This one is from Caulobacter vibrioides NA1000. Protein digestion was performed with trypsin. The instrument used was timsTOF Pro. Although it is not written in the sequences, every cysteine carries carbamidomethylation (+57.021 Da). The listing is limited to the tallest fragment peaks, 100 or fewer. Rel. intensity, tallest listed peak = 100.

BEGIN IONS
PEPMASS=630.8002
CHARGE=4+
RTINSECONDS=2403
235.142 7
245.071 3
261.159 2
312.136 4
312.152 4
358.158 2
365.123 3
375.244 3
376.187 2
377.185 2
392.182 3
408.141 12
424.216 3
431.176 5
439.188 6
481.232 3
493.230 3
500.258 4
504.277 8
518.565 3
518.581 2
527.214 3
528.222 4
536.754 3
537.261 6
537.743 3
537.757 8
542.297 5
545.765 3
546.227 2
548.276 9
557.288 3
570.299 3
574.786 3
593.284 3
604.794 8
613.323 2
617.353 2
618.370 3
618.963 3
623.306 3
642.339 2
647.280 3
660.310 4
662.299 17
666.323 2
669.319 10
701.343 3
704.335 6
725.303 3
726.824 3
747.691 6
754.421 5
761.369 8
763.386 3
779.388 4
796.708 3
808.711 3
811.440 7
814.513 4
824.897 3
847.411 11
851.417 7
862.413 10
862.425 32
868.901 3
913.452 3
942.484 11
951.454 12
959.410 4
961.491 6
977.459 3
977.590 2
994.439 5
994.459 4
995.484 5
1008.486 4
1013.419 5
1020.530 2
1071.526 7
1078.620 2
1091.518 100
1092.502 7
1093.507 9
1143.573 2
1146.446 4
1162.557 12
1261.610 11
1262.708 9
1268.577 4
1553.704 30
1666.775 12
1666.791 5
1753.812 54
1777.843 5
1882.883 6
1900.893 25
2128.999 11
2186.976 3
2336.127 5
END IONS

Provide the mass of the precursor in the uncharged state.
The neutral mass is 2519.172 Da, from (m/z − 1.00728) × 4.

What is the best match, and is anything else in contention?
VYEDLFSLTDEHEMGHIELSR (confidence 99%)

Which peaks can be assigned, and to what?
{"1753.812": "y15", "1553.704": "y13", "1900.893": "y16", "408.141": "YED internal", "942.484": "y8", "2128.999": "y18", "669.319": "y11^2", "504.277": "y4", "604.794": "y10^2", "811.440": "y7", "1071.526": "y9", "235.142": "a2", "1882.883": "y16-H2O", "1666.791": "y14", "754.421": "y6", "660.310": "y11-H2O^2", "824.897": "y14-H2O^2", "392.182": "b3", "726.824": "y12^2", "868.901": "y15-NH3^2", "518.565": "y13^3", "358.158": "EDL internal", "617.353": "y5", "376.187": "DLF internal"}

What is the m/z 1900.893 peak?
m/z 1900.893 is due to y16, that is, the last 16 residues (FSLTDEHEMGHIELSR), charge 1+.

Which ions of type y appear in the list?
y4, y5, y6, y7, y8, y9, y10, y11, y12, y13, y14, y15, y16 and y18.

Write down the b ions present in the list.
b3.